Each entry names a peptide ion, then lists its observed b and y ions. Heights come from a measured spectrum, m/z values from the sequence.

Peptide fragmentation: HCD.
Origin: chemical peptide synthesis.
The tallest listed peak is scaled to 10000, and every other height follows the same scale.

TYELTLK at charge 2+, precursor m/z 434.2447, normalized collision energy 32
mz 147.113, ab 3127, label y1
mz 260.197, ab 3672, label y2
mz 265.118, ab 2852, label b2
mz 361.245, ab 3801, label y3
mz 383.721, ab 328, label y6²⁺
mz 394.161, ab 468, label b3
mz 474.329, ab 3330, label y4
mz 507.245, ab 613, label b4
mz 603.371, ab 10000, label y5
mz 766.435, ab 3591, label y6

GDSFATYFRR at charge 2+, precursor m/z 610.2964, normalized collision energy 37
mz 173.056, ab 1597, label b2
mz 175.119, ab 5049, label y1
mz 260.088, ab 2666, label b3
mz 331.220, ab 214, label y2
mz 371.703, ab 609, label y5²⁺
mz 407.156, ab 164, label b4
mz 407.222, ab 822, label y6²⁺
mz 478.193, ab 169, label b5
mz 478.288, ab 396, label y3
mz 480.756, ab 1047, label y7²⁺
mz 524.272, ab 10000, label y8²⁺
mz 579.241, ab 111, label b6
mz 581.786, ab 283, label y9²⁺
mz 641.352, ab 569, label y4
mz 742.399, ab 807, label y5
mz 813.437, ab 883, label y6
mz 960.505, ab 111, label y7
mz 1045.474, ab 240, label b9
mz 1047.537, ab 52, label y8

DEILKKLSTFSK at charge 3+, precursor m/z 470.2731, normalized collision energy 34
mz 147.113, ab 3445, label y1
mz 234.145, ab 3611, label y2
mz 241.634, ab 106, label y4²⁺
mz 245.077, ab 10000, label b2
mz 285.150, ab 108, label y5²⁺
mz 341.692, ab 145, label y6²⁺
mz 358.161, ab 2056, label b3
mz 381.213, ab 2032, label y3
mz 405.740, ab 894, label y7²⁺
mz 420.763, ab 259, label b7²⁺
mz 469.787, ab 5161, label y8²⁺
mz 471.245, ab 303, label b4
mz 482.261, ab 1638, label y4
mz 526.329, ab 4797, label y9²⁺
mz 569.293, ab 4688, label y5
mz 582.871, ab 4309, label y10²⁺
mz 588.337, ab 70, label b10²⁺
mz 631.853, ab 97, label b11²⁺
mz 647.392, ab 356, label y11²⁺
mz 682.377, ab 3120, label y6
mz 727.435, ab 367, label b6
mz 810.472, ab 3625, label y7
mz 840.519, ab 78, label b7
mz 938.567, ab 1349, label y8
mz 1051.651, ab 249, label y9

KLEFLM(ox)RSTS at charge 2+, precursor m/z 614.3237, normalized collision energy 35
mz 104.052, ab 731, label imm. M
mz 106.050, ab 3068, label y1
mz 207.098, ab 607, label y2
mz 242.186, ab 6452, label b2
mz 299.137, ab 806, label y5²⁺
mz 316.194, ab 528, label b5²⁺
mz 355.679, ab 643, label y6²⁺
mz 371.229, ab 4906, label b3
mz 450.231, ab 2614, label y4
mz 467.763, ab 856, label b7²⁺
mz 511.279, ab 1574, label b8²⁺
mz 518.297, ab 1262, label b4
mz 597.266, ab 3584, label y5
mz 631.381, ab 786, label b5
mz 710.350, ab 3589, label y6
mz 857.419, ab 5953, label y7
mz 986.461, ab 10000, label y8
mz 1099.545, ab 5809, label y9

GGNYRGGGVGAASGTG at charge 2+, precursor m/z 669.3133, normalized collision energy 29
mz 115.050, ab 135, label b2
mz 177.087, ab 3953, label y2
mz 229.093, ab 446, label b3
mz 234.108, ab 1747, label y3
mz 321.140, ab 1421, label y4
mz 392.178, ab 1512, label y5
mz 438.210, ab 578, label b10²⁺
mz 463.215, ab 368, label y6
mz 473.728, ab 3096, label b11²⁺
mz 509.247, ab 2137, label b12²⁺
mz 520.236, ab 670, label y7
mz 548.258, ab 1173, label b5
mz 552.763, ab 1736, label b13²⁺
mz 581.273, ab 1104, label b14²⁺
mz 605.279, ab 471, label b6
mz 619.305, ab 176, label y8
mz 631.797, ab 1857, label b15²⁺
mz 662.300, ab 716, label b7
mz 676.326, ab 202, label y9
mz 719.322, ab 805, label b8
mz 818.390, ab 4353, label b9
mz 875.412, ab 2595, label b10
mz 946.449, ab 6758, label b11
mz 1017.486, ab 10000, label b12
mz 1104.518, ab 3982, label b13
mz 1109.533, ab 183, label y13
mz 1161.540, ab 2898, label b14

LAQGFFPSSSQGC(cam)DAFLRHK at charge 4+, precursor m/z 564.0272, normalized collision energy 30
mz 147.113, ab 958, label y1
mz 185.128, ab 1902, label b2
mz 284.172, ab 875, label y2
mz 313.187, ab 770, label b3
mz 370.208, ab 783, label b4
mz 386.235, ab 810, label y6²⁺
mz 440.273, ab 779, label y3
mz 443.748, ab 393, label y7²⁺
mz 517.277, ab 2332, label b5
mz 523.764, ab 169, label y8²⁺
mz 530.588, ab 6191, label y14³⁺
mz 552.274, ab 3408, label y9²⁺
mz 553.357, ab 915, label y4
mz 579.611, ab 626, label y15³⁺
mz 616.304, ab 1282, label y10²⁺
mz 659.820, ab 4009, label y11²⁺
mz 664.345, ab 2092, label b6
mz 700.425, ab 1157, label y5
mz 703.336, ab 6255, label y12²⁺
mz 746.852, ab 7212, label y13²⁺
mz 771.462, ab 1807, label y6
mz 795.378, ab 10000, label y14²⁺
mz 868.912, ab 869, label y15²⁺
mz 886.489, ab 906, label y7
mz 970.957, ab 192, label y17²⁺
mz 1046.520, ab 420, label y8
mz 1103.542, ab 1072, label y9

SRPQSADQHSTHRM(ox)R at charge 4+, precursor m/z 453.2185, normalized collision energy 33
mz 175.119, ab 1081, label y1
mz 235.130, ab 778, label b4²⁺
mz 244.140, ab 3865, label b2
mz 278.646, ab 2058, label b5²⁺
mz 314.156, ab 2209, label y7³⁺
mz 356.842, ab 1042, label y8³⁺
mz 395.184, ab 909, label y9³⁺
mz 402.201, ab 4353, label y6²⁺
mz 469.252, ab 3608, label b4
mz 470.730, ab 6055, label y7²⁺
mz 504.236, ab 1100, label b9²⁺
mz 534.759, ab 3269, label y8²⁺
mz 556.284, ab 6128, label b5
mz 592.273, ab 3875, label y9²⁺
mz 627.321, ab 2045, label b6
mz 627.791, ab 1979, label y10²⁺
mz 671.307, ab 1920, label y11²⁺
mz 742.348, ab 10000, label b7
mz 870.406, ab 2620, label b8

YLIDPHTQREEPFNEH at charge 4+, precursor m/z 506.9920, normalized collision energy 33
mz 156.077, ab 10000, label y1
mz 277.155, ab 3694, label b2
mz 285.119, ab 824, label y2
mz 322.145, ab 375, label y5²⁺
mz 390.239, ab 170, label b3
mz 399.162, ab 715, label y3
mz 475.216, ab 4458, label y11³⁺
mz 505.266, ab 693, label b4
mz 507.567, ab 9155, label y12³⁺
mz 529.239, ab 104, label y8²⁺
mz 545.910, ab 571, label y13³⁺
mz 546.231, ab 623, label y4
mz 583.604, ab 319, label y14³⁺
mz 593.268, ab 459, label y9²⁺
mz 621.299, ab 413, label y15³⁺
mz 643.283, ab 1732, label y5
mz 643.792, ab 4514, label y10²⁺
mz 712.321, ab 2439, label y11²⁺
mz 760.847, ab 3201, label y12²⁺
mz 818.361, ab 546, label y13²⁺
mz 901.369, ab 109, label y7
mz 1185.528, ab 117, label y9
mz 1286.576, ab 350, label y10

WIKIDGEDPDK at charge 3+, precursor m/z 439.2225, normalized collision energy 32
mz 147.113, ab 2859, label y1
mz 180.100, ab 396, label y3²⁺
mz 237.613, ab 97, label y4²⁺
mz 262.140, ab 2146, label y2
mz 271.178, ab 51, label b4²⁺
mz 300.171, ab 212, label b2
mz 359.193, ab 10000, label y3
mz 428.266, ab 65, label b3
mz 444.701, ab 41, label y8²⁺
mz 474.219, ab 1298, label y4
mz 508.748, ab 1155, label y9²⁺
mz 541.350, ab 114, label b4
mz 565.290, ab 695, label y10²⁺
mz 603.262, ab 252, label y5
mz 656.377, ab 163, label b5
mz 660.284, ab 1896, label y6
mz 775.310, ab 2081, label y7
mz 888.395, ab 2362, label y8
mz 957.468, ab 50, label b8
mz 1016.490, ab 178, label y9